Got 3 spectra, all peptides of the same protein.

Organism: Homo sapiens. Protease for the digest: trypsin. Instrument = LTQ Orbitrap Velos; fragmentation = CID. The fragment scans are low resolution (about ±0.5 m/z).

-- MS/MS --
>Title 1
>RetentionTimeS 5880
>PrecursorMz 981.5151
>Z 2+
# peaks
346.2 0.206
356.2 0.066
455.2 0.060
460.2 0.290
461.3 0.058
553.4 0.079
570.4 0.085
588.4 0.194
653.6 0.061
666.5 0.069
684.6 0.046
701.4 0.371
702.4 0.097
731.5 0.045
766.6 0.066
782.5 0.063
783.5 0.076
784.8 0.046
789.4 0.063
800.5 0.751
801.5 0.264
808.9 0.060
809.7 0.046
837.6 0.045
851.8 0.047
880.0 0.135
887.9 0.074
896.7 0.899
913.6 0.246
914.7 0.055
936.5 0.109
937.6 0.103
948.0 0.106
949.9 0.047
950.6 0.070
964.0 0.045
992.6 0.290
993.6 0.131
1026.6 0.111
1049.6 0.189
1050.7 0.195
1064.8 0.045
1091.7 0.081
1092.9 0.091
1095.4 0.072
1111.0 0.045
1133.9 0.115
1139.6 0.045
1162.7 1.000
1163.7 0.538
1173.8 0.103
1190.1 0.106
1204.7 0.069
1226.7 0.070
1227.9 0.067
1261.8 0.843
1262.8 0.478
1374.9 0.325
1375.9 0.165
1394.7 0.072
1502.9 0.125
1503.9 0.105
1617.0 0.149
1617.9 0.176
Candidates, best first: {"VAPDKDYFLIVIQNPTE": "secure"}
Matched peaks: y3 (346.2); y4 (460.2); y4 isotope (461.3); y5-H2O (570.4); y5 (588.4); y6 (701.4); y6 isotope (702.4); y7-H2O (782.5); y7-NH3 (783.5); b7 (789.4); y7 (800.5); y7 isotope (801.5); y15++ (896.7); y8 (913.6); y8 isotope (914.7); b8 (936.5); y9 (1026.6); b9 (1049.6); b10 (1162.7); b10 isotope (1163.7); y10 (1173.8); b11 (1261.8); b11 isotope (1262.8); b12 (1374.9); b12 isotope (1375.9); b13 (1502.9); b13 isotope (1503.9); b14 (1617.0); b14 isotope (1617.9)

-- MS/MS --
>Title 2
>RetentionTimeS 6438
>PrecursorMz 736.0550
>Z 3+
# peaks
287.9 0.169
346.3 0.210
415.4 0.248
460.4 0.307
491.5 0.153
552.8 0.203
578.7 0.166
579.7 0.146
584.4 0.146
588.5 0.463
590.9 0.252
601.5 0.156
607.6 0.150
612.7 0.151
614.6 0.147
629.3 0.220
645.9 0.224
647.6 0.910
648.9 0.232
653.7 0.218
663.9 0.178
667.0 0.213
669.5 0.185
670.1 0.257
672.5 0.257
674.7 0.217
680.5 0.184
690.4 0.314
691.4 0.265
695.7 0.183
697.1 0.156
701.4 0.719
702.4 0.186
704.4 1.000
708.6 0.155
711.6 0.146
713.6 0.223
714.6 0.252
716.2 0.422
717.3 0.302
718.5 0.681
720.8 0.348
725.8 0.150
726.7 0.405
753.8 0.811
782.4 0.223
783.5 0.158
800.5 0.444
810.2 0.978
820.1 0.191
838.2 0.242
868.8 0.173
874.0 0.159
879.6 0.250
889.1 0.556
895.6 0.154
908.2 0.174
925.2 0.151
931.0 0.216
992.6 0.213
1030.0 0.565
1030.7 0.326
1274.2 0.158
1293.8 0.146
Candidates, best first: {"IMVAPDKDYFLIVIQNPTE": "secure"}
Matched peaks: y3 (346.3); b4 (415.4); y4 (460.4); y5 (588.5); b10++ (590.9); b11++ (647.6); y6 (701.4); y6 isotope (702.4); b13++ (753.8); y7 (800.5); b14++ (810.2); b15++ (874.0); y8-H2O (895.6); b18++ (1030.0); b11 (1293.8)

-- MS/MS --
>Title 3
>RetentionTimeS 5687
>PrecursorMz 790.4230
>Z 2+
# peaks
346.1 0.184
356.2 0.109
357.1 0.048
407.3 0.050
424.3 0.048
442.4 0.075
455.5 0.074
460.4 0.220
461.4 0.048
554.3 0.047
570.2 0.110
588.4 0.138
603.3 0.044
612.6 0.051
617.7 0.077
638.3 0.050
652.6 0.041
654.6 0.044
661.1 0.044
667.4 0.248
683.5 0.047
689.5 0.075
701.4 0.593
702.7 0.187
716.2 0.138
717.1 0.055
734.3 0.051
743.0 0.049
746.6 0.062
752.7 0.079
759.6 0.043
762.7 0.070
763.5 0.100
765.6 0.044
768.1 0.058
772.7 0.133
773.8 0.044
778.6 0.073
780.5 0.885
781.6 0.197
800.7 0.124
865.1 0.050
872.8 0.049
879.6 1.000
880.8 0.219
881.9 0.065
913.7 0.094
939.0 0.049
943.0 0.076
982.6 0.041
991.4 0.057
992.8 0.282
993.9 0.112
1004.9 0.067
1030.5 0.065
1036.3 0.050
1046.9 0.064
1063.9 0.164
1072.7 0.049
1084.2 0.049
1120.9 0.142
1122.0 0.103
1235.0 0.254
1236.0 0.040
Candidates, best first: {"KDYFLIVIQNPTE": "secure"}
Matched peaks: y3 (346.1); b3 (407.3); y4-H2O (442.4); y4 (460.4); y4 isotope (461.4); y5 (588.4); b5 (667.4); y6-H2O (683.5); y6 (701.4); b6-H2O (762.7); b6-NH3 (763.5); b6 (780.5); y7 (800.7); b7 (879.6); b7 isotope (880.8); y8 (913.7); b8 (992.8); b8 isotope (993.9); b9 (1120.9); b9 isotope (1122.0); b10 (1235.0); b10 isotope (1236.0)

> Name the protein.
Dynein light chain roadblock-type 1 (DYNLRB1, Q9NP97).

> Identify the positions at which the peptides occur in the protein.
IMVAPDKDYFLIVIQNPTE (78-96), VAPDKDYFLIVIQNPTE (80-96), KDYFLIVIQNPTE (84-96).

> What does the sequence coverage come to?
20%, that is 19 of 96 residues.